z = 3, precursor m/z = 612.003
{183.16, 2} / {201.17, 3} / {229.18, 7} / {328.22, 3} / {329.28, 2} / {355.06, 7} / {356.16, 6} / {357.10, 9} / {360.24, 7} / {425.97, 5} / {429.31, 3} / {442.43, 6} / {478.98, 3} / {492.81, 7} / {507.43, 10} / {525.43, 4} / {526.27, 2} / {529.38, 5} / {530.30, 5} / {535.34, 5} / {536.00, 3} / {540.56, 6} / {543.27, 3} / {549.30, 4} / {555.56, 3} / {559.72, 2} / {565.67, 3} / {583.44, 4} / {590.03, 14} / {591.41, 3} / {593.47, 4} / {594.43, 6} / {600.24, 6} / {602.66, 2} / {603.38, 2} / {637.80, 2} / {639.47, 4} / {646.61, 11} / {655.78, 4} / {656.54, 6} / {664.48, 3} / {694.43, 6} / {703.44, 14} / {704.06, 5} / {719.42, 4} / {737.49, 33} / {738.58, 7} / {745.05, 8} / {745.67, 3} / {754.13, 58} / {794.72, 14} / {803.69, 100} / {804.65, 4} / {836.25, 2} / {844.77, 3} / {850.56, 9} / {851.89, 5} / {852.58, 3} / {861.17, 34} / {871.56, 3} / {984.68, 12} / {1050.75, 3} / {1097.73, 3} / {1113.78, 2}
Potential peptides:
#1 LDVTNIKEALETFGGVK - 0.99
Modified residues: none; Explained intensity: 70%; Bonds covered: 11 of 16; Observed mass: 1832.987 Da
Fragment matches: 201.17 [a2] | 229.18 [b2] | 328.22 [b3] | 360.24 [y4] | 429.31 [b4] | 507.43 [y5] | 543.27 [b5] | 590.03 [y11²⁺] | 591.41 [y6-NH3] | 639.47 [b6-NH3] | 646.61 [y12²⁺] | 656.54 [b6] | 664.48 [b12²⁺] | 703.44 [y13²⁺] | 719.42 [y7-H2O] | 737.49 [y7] | 738.58 [y7 13C] | 745.05 [y14-H2O²⁺] | 754.13 [y14²⁺] | 794.72 [y15-H2O²⁺ or b15²⁺] | 803.69 [y15²⁺] | 850.56 [y8] | 861.17 [y16²⁺] | 984.68 [b9] | 1050.75 [y10] | 1097.73 [b10]

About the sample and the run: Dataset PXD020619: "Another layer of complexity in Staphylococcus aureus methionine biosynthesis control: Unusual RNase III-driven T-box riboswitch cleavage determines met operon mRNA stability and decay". The material is from Staphylococcus aureus subsp. aureus str. Newman. Recorded for this sample: strain: Newman; material: cells; medium: chemically defined medium without methionine; treatment: methionine addition after methionine deprivation; dose: 10 mM methionine; time: 240 min after methionine addition; method: Orbitrap Elite, label-free. Cleavage enzyme: trypsin. Fragmentation: CID. The fragment scans are low resolution (about ±0.5 m/z).